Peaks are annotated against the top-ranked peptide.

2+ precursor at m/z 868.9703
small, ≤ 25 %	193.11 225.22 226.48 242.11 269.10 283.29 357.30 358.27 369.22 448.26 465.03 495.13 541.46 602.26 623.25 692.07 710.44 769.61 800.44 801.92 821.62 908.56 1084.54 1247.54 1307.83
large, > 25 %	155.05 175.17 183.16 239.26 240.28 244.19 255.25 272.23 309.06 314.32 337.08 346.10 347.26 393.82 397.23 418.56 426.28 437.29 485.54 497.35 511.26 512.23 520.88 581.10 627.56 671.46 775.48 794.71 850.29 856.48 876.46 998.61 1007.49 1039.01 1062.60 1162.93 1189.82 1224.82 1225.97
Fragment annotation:
175.17: y1
183.16: b2-H2O
272.23: y2
337.08: b4-H2O
369.22: y3-H2O
692.07: y13 2+
800.44: y7
998.61: y9
Peptide candidates:
  EAPGLTGIVVGLGWDPR	highly likely
Mods: none | Intensity explained: 13% | Bonds covered: 5 of 16 | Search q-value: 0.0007 | Species: Deinococcus radiodurans

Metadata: enzyme=trypsin. Which fragmentation method? HCD. Fragment m/z values are accurate only to about 0.5.